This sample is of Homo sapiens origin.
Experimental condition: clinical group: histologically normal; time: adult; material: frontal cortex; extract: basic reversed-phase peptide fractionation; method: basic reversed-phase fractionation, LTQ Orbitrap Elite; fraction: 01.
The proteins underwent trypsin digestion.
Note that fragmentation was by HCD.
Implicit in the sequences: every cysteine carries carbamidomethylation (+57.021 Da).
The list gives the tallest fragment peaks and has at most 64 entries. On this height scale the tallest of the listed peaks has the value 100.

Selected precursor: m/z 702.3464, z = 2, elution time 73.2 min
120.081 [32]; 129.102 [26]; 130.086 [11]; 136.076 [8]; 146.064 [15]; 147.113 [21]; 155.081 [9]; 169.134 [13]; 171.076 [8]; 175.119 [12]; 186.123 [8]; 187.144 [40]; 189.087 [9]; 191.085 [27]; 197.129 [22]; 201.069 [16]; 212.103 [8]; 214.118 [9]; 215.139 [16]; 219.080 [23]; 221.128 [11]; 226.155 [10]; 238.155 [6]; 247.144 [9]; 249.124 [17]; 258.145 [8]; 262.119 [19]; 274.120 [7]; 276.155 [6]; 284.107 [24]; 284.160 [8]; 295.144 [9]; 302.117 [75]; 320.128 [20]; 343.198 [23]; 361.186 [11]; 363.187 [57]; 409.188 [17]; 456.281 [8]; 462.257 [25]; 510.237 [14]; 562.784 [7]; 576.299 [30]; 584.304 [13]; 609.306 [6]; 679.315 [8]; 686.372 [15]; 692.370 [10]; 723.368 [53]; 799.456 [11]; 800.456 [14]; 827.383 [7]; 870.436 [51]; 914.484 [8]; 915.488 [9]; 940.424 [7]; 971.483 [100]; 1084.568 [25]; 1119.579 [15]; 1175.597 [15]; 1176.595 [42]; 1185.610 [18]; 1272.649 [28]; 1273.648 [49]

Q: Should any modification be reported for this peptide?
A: No, none.

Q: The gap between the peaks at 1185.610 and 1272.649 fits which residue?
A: Between the peaks lies a gap of 87.039, matching serine (S), for which the residue mass is 87.032.

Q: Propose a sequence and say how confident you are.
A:
  MSTLTFFNVSEK: 99%

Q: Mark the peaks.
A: immonium F at 120.081; y1-H2O at 129.102; y1-NH3 at 130.086; y1 at 147.113; ST-H2O internal at 171.076; NV-CO internal at 186.123; TL-CO internal at 187.144; ST internal at 189.087; a2 at 191.085; TL-H2O internal at 197.129; b2-H2O at 201.069; NV internal at 214.118; TL internal at 215.139; b2 at 219.080; TF-CO internal at 221.128; TF internal at 249.124; y2-H2O at 258.145; FN internal at 262.119; y2 at 276.155; FF internal at 295.144; b3-H2O at 302.117; b3 at 320.128; FNV internal at 361.186; y3 at 363.187; FFN internal at 409.188; y4 at 462.257; TFFN internal at 510.237; y5 at 576.299; y10-H2O++ at 584.304; y6 at 723.368; y7 at 870.436; y8 at 971.483; y9 at 1084.568; y10 at 1185.610; y11 at 1272.649

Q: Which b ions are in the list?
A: b2 and b3.

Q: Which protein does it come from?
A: Opioid-binding protein/cell adhesion molecule (OPCML, Q14982), residues 278 to 289.

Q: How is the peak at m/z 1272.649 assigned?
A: m/z 1272.649 represents y11, namely the last 11 residues (STLTFFNVSEK), charge 1+.

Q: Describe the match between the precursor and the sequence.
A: Compared with the calculated m/z (702.3474), the error amounts to -1.4 ppm.